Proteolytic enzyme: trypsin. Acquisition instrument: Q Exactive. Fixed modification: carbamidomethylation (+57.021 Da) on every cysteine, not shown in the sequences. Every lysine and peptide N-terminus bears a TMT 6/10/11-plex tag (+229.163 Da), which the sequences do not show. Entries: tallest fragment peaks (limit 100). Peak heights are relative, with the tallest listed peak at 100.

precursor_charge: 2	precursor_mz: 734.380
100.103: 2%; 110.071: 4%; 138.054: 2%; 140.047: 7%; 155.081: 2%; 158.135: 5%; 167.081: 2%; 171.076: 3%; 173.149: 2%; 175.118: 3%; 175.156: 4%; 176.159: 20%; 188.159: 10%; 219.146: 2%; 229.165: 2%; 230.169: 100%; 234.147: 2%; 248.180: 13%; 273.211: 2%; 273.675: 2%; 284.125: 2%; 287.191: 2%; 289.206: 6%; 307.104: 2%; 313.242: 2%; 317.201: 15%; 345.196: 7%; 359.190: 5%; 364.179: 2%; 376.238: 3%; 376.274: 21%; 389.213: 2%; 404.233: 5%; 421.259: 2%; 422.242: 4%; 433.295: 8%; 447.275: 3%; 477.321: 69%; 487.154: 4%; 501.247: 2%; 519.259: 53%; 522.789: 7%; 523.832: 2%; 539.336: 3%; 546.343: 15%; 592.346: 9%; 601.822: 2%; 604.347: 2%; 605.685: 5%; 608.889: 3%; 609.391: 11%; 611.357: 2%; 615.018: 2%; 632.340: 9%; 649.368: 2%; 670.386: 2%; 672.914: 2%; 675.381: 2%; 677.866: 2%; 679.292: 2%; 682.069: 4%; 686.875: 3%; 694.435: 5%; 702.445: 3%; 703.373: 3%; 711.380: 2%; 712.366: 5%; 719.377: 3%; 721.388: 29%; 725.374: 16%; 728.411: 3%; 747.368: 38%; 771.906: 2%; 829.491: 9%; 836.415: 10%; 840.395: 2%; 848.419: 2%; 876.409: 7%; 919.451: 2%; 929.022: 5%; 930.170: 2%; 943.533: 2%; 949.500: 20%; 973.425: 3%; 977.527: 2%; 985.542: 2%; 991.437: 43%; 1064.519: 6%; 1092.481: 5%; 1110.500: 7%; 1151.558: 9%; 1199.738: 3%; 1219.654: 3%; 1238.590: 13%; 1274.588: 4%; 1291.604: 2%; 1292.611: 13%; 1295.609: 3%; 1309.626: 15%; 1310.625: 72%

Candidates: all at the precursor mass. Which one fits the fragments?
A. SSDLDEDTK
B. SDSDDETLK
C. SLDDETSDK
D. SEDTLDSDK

The answer is A. The b and y ion matches total 16 for A, 6 for B, 4 for C and 4 for D.

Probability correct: 99%
Peak assignments: 230.169 -> intact tag | 289.206 -> a1 | 317.201 -> b1 | 376.238 -> a2 | 376.274 -> y1 | 404.233 -> b2 | 477.321 -> y2 | 501.247 -> b3-18 | 519.259 -> b3 | 592.346 -> y3 | 604.347 -> a4 | 632.340 -> b4 | 703.373 -> y4-18 | 719.377 -> a5 | 721.388 -> y4 | 725.374 -> precursor-18^2 | 747.368 -> b5 | 836.415 -> y5 | 848.419 -> a6 | 876.409 -> b6 | 949.500 -> y6 | 973.425 -> b7-18 | 991.437 -> b7 | 1064.519 -> y7 | 1092.481 -> b8 | 1151.558 -> y8